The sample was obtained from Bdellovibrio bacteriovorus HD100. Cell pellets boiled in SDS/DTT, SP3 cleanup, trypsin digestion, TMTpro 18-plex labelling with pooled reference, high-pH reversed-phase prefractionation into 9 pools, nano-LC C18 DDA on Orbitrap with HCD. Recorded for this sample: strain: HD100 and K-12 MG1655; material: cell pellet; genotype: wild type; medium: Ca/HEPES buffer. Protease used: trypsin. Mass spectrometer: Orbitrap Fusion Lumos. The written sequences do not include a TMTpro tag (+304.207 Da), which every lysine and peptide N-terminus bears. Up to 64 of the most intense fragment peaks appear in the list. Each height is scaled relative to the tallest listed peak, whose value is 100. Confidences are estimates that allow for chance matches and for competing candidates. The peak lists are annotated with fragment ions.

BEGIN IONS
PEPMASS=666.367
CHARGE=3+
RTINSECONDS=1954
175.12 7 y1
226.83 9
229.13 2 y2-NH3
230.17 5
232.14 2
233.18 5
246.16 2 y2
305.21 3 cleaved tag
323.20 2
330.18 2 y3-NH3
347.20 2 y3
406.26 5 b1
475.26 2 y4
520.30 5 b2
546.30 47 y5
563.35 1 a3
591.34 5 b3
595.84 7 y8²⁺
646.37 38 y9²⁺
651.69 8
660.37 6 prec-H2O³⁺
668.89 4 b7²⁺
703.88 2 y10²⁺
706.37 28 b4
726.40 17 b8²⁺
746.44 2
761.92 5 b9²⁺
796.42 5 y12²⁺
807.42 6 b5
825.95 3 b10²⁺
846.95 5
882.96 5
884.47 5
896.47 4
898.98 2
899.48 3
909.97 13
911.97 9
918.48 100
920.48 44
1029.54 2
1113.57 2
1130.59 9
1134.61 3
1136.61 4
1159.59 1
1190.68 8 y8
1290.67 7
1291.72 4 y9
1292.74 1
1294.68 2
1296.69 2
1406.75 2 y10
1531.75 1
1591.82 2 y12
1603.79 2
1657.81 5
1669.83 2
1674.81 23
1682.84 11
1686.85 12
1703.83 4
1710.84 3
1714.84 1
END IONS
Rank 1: TNADTPKDAQTAR - 99%
Explained intensity: 41%; From protein: Pyruvate, phosphate dikinase (ppdK, Q6MNT6); Protein's organism: Bdellovibrio bacteriovorus; Observed mass: 1996.079 Da